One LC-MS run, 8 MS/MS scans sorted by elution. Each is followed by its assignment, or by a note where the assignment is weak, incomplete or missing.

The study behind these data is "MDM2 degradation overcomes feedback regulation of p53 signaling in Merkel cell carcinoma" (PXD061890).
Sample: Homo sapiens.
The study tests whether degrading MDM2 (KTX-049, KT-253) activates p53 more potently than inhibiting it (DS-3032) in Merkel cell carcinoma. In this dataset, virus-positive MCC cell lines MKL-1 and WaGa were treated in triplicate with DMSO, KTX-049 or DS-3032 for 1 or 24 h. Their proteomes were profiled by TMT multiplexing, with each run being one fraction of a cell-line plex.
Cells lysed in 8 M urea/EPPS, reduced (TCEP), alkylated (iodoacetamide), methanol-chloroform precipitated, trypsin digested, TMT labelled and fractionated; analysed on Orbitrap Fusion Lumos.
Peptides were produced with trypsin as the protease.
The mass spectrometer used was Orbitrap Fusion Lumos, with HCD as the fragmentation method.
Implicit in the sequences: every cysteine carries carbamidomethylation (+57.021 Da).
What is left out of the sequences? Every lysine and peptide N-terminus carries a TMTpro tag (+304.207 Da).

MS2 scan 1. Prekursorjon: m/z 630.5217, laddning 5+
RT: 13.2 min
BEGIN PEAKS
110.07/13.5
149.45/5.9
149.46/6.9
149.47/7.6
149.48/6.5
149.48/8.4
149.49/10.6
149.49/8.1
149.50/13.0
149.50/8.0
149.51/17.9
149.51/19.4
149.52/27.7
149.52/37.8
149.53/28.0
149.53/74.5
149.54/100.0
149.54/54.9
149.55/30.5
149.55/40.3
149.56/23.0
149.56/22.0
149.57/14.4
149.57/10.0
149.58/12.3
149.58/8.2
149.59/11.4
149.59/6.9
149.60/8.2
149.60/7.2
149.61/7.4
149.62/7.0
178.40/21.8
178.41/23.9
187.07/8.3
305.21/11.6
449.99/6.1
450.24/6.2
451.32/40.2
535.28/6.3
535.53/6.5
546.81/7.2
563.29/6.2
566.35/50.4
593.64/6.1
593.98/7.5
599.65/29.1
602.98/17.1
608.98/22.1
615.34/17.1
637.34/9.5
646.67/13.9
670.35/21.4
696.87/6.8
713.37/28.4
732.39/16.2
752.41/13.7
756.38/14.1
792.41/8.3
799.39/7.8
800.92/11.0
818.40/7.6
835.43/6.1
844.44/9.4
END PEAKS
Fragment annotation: 451.32 (y1 +K); 566.35 (y2 +D); 752.41 (y4 +GE); 546.81 (b7²⁺); 615.34 (b8²⁺ +H); 696.87 (b9²⁺ +Y); 732.39 (b10²⁺ +A); 800.92 (b11²⁺ +H); 844.44 (b12²⁺ +S); 563.29 (b12³⁺); 608.98 (b13³⁺ +H); 646.67 (b14³⁺ +L); 670.35 (b15³⁺ +A); 713.37 (b16³⁺ +E); 756.38 (b17³⁺ +E); 799.39 (b18³⁺ +E); 818.40 (b19³⁺ +G); 792.41 (b11-NH3²⁺); 835.43 (b12-H2O²⁺); 110.07 (imm(H)); 305.21 (cleaved tag)
Best match: NRPGLSYHYAHSHLAEEEGEDK selected as M+1, high
Matched intensity: 30%
Cleavages seen: 15 of 21
From protein: Zinc finger protein ubi-d4 (DPF2, Q92785)
Taxon: Homo sapiens
Measured neutral mass: 3147.572 Da (M+1 peak)

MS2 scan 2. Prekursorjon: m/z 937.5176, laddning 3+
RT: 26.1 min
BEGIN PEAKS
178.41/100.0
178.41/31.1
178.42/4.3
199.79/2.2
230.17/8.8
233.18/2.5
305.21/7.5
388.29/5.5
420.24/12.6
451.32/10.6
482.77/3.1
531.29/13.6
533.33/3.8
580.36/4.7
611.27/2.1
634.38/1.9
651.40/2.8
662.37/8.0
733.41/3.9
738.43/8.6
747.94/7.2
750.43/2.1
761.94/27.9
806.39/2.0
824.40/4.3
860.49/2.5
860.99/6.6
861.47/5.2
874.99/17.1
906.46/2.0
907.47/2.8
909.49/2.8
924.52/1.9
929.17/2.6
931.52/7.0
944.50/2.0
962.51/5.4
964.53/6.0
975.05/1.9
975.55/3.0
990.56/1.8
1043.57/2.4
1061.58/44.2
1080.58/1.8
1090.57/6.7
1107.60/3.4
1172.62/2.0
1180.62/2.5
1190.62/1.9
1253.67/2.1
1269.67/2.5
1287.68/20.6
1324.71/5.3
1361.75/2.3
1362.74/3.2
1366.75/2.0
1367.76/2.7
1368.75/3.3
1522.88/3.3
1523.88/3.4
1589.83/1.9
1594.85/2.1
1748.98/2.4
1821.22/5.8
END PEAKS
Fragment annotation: 451.32 (y1 +K); 580.36 (y2 +E); 651.40 (y3 +A); 738.43 (y4 +S); 964.53 (y6 +PE); 482.77 (y6²⁺); 1061.58 (y7 +P); 531.29 (y7²⁺); 1190.62 (y8 +E); 1287.68 (y9 +P); 860.49 (y10²⁺ +K); 924.52 (y11²⁺ +Q); 975.05 (y12²⁺ +T); 420.24 (b1 +D); 533.33 (b2 +I); 662.37 (b3 +E); 733.41 (b4 +A); 861.47 (b5 +Q); 962.51 (b6 +T); 1090.57 (b7 +Q); 1522.88 (b8 +K); 761.94 (b8²⁺); 1748.98 (b10 +PE); 874.99 (b10²⁺); 1043.57 (y7-H2O); 1172.62 (y8-H2O); 1269.67 (y9-H2O); 944.50 (b6-H2O); 634.38 (a3); 931.52 (precursor-NH3³⁺); 611.27 (internal-PPESAE); 305.21 (cleaved tag); 860.99 (y10²⁺ M+1); 975.55 (y12²⁺ M+1); 1523.88 (b8 M+1)
Best match: DIEAQTQKPEPPESAEK selected as M+1, high
Matched intensity: 54%
Cleavages seen: 15 of 16
From protein: Phostensin (PPP1R18, Q6NYC8)
Taxon: Homo sapiens
Measured neutral mass: 2809.531 Da (M+1 peak)

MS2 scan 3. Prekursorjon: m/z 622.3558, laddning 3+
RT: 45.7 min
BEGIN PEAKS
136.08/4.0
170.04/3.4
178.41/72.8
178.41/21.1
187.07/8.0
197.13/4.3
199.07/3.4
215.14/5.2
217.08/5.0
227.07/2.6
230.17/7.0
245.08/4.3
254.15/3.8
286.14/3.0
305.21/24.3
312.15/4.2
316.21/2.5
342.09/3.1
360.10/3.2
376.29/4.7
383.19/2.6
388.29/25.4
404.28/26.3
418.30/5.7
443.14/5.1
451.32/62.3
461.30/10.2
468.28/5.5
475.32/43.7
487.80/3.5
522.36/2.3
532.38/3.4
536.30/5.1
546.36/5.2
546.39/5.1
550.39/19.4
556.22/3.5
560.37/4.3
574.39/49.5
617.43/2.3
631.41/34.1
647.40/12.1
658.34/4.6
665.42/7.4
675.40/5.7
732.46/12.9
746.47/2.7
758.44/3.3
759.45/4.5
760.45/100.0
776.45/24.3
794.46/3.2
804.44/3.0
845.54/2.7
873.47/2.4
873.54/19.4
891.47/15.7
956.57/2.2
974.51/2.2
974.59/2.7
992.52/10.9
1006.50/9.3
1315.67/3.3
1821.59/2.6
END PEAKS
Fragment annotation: 451.32 (y1 +K); 550.39 (y2 +V); 665.42 (y3 +D); 794.46 (y4 +E); 891.47 (y5 +D[-18.0106]); 992.52 (y6 +T); 404.28 (b1 +V); 475.32 (b2 +A); 574.39 (b3 +V); 631.41 (b4 +G); 760.45 (b5 +E); 873.54 (b6 +L); 974.59 (b7 +T); 1315.67 (b10 +D[-18.0106]ED); 532.38 (y2-H2O); 647.40 (y3-H2O); 776.45 (y4-H2O); 873.47 (y5-H2O); 974.51 (y6-H2O); 956.57 (b7-H2O); 376.29 (a1); 546.39 (a3); 732.46 (a5); 845.54 (a6); 187.07 (internal-GE); 197.13 (internal-LT-H2O); 199.07 (internal-TD[-18.0106]); 215.14 (internal-LT); 217.08 (internal-ED-CO); 227.07 (internal-D[-18.0106]E); 245.08 (internal-ED); 286.14 (internal-VGE); 312.15 (internal-LTD[-18.0106]); 342.09 (internal-D[-18.0106]ED); 443.14 (internal-TD[-18.0106]ED); 305.21 (cleaved tag)
Best match: VAVGELTD[-18.0106]EDVK, low / VAVGELTDED[-18.0106]VK, very low / VAVGELTDE[-18.0106]DVK, very low
From protein: DNA replication licensing factor MCM2 (MCM2, P49736)
Taxon: Homo sapiens
Measured neutral mass: 1864.046 Da

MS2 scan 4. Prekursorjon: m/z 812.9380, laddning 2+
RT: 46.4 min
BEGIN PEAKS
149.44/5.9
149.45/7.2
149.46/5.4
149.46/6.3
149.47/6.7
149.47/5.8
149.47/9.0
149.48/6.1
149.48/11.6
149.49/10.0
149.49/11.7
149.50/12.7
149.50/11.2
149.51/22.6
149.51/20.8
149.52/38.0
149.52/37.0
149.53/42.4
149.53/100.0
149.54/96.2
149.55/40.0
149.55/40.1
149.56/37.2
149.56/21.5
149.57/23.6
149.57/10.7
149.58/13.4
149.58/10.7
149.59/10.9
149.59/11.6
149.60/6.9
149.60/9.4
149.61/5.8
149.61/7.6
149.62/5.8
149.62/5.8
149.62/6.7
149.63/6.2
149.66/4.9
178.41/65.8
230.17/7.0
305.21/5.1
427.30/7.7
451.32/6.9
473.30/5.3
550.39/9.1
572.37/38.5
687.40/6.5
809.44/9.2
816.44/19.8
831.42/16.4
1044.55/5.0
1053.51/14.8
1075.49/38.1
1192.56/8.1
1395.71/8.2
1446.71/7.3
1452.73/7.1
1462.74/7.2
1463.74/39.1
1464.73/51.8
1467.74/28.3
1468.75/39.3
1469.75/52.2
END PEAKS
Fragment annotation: 451.32 (y1 +K); 550.39 (y2 +V); 687.40 (y3 +D[+21.9819]); 816.44 (y4 +E); 1044.55 (y6 +LD); 809.44 (b4); 1075.49 (b6 +ED[+21.9819]); 305.21 (cleaved tag)
Best match: FELDEDVK with a sodium ion in place of a proton (+21.982 Da); the site is not settled, low
Measured neutral mass: 1623.861 Da

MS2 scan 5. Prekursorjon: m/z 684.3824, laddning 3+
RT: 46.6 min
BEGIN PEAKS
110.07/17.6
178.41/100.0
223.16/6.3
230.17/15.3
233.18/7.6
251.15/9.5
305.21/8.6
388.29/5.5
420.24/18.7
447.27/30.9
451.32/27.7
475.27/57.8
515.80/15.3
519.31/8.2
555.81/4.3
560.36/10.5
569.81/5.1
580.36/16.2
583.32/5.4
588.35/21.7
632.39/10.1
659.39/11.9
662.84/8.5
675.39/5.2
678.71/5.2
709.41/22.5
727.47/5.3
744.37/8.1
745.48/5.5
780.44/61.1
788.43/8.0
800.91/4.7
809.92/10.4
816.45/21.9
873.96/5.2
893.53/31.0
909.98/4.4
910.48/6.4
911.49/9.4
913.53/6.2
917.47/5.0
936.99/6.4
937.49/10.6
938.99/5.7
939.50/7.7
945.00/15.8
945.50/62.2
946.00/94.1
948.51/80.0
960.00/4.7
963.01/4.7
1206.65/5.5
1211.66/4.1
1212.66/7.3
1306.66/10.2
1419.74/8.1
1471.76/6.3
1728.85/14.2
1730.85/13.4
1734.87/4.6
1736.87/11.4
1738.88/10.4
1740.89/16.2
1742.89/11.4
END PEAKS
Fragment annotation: 451.32 (y1 +K); 727.47 (y3 +YI); 1306.66 (y8); 1419.74 (y9 +I); 816.45 (y11²⁺ +VI); 420.24 (b1 +D); 519.31 (b2 +V); 632.39 (b3 +I); 745.48 (b4 +I); 678.71 (precursor-NH3³⁺); 305.21 (cleaved tag)
Best match: DVIINQEGEYIK with a sodium ion in place of a proton (+21.982 Da); the site is not settled, low
Measured neutral mass: 2050.125 Da

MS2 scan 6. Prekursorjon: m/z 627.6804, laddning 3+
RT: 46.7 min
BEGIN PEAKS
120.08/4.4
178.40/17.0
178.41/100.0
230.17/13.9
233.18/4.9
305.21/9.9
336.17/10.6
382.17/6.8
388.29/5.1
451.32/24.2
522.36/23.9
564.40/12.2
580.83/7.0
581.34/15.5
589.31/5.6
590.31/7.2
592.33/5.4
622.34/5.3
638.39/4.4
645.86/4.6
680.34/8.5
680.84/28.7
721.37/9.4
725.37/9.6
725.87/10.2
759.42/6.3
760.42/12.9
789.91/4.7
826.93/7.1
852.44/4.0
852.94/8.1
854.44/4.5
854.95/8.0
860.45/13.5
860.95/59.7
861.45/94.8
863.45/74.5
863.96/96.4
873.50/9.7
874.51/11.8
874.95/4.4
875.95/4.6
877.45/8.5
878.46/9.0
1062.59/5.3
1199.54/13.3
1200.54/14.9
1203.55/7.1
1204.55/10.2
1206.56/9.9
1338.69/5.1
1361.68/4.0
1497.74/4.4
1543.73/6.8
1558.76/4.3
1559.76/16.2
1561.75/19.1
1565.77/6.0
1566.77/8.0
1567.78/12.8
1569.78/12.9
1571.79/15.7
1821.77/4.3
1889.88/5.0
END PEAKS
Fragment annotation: 451.32 (y1 +K); 522.36 (y2 +A); 580.83 (y8²⁺); 592.33 (b3 +TGE); 721.37 (b4 +E); 877.45 (b6 +VG); 120.08 (imm(F)); 305.21 (cleaved tag); 878.46 (b6 M+1)
Best match: TGEEVGFVVDAK plus a sodium ion in place of a proton (+21.982 Da), site not determined, low
Measured neutral mass: 1880.019 Da

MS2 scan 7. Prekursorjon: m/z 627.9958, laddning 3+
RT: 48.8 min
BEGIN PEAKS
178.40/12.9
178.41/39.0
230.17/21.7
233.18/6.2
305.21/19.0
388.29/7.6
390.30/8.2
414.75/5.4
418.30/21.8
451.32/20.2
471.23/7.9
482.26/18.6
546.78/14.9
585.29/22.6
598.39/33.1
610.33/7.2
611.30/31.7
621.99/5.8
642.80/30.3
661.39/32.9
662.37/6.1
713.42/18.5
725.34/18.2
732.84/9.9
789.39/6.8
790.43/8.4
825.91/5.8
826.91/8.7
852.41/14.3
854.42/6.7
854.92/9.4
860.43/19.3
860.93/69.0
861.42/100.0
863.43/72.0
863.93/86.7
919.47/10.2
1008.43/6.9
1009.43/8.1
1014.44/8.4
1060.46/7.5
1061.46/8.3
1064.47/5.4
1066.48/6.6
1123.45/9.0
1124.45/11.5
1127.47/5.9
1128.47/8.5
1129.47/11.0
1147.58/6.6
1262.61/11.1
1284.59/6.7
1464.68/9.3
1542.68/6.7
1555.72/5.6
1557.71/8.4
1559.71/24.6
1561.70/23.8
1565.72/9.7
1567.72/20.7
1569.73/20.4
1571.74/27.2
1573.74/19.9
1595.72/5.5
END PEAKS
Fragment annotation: 451.32 (y1 +K); 598.39 (y2 +F); 482.26 (y5²⁺ +IDD[+21.9819]); 546.78 (y6²⁺ +E); 611.30 (y7²⁺ +E); 1464.68 (y10 +GAD); 732.84 (y10²⁺); 418.30 (b1 +I); 661.39 (b4 +GAD); 790.43 (b5 +E); 919.47 (b6 +E); 1147.58 (b8 +ID); 1284.59 (b9 +D[+21.9819]); 390.30 (a1); 621.99 (precursor-H2O³⁺); 305.21 (cleaved tag)
Best match: IGADEEIDDFK and a sodium ion in place of a proton (+21.982 Da), position not fixed by the fragments, fairly high
From protein: Peptidyl-prolyl cis-trans isomerase-like 4 (PPIL4, Q8WUA2)
Taxon: Homo sapiens
Measured neutral mass: 1880.966 Da

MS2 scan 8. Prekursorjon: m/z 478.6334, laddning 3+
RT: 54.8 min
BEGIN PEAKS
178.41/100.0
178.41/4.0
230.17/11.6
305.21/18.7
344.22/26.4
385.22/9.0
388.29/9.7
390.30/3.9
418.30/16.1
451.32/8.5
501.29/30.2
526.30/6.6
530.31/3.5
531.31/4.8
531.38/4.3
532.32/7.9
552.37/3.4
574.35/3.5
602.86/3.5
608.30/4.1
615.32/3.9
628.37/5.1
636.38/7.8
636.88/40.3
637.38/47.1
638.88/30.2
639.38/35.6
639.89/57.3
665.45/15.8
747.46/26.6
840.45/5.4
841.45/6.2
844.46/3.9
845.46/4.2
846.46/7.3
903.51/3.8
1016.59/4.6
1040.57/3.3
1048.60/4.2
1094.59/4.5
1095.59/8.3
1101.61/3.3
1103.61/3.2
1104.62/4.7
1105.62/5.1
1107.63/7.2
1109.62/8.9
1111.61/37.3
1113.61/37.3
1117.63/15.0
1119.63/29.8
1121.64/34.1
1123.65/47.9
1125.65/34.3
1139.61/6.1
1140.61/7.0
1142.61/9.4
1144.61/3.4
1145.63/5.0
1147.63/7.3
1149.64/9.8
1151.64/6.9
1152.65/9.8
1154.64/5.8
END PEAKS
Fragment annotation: 451.32 (y1 +K); 665.45 (y3 +TL); 903.51 (y5 +E[+21.9819]S); 1016.59 (y6 +L); 418.30 (b1 +I); 531.38 (b2 +L); 390.30 (a1); 305.21 (cleaved tag)
Best match: ILESTLK plus a sodium ion in place of a proton (+21.982 Da), site not determined, very low
Measured neutral mass: 1432.878 Da